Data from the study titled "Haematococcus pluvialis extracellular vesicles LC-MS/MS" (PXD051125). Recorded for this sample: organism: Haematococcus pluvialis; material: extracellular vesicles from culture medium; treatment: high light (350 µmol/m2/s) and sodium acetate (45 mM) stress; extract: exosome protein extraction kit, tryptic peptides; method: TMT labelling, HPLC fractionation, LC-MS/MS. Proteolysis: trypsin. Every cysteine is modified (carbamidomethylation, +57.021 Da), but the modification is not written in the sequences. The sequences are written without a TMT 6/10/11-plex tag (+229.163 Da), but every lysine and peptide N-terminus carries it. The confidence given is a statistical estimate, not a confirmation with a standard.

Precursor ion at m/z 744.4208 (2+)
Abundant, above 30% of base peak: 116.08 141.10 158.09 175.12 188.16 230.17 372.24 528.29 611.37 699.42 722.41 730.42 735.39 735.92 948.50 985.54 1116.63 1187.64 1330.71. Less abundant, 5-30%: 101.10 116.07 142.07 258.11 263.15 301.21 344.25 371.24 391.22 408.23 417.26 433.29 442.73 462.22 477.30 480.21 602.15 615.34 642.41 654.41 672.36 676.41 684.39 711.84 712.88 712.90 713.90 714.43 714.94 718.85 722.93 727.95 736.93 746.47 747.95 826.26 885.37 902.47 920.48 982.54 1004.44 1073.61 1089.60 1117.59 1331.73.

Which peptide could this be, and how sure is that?
AAPAASTSVSQLR - 99%

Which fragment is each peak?
158.09 (y1-NH3); 175.12 (y1); 230.17 (whole tag); 301.21 (b1); 344.25 (a2); 372.24 (b2); 611.37 (b5); 948.50 (y9); 985.54 (b9); 1187.64 (y12)

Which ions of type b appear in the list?
b1, b2, b5 and b9.

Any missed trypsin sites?
Zero missed sites.

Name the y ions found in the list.
y1, y9 and y12.

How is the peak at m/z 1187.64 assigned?
m/z 1187.64 is y12: the last 12 residues (APAASTSVSQLR), charge 1+.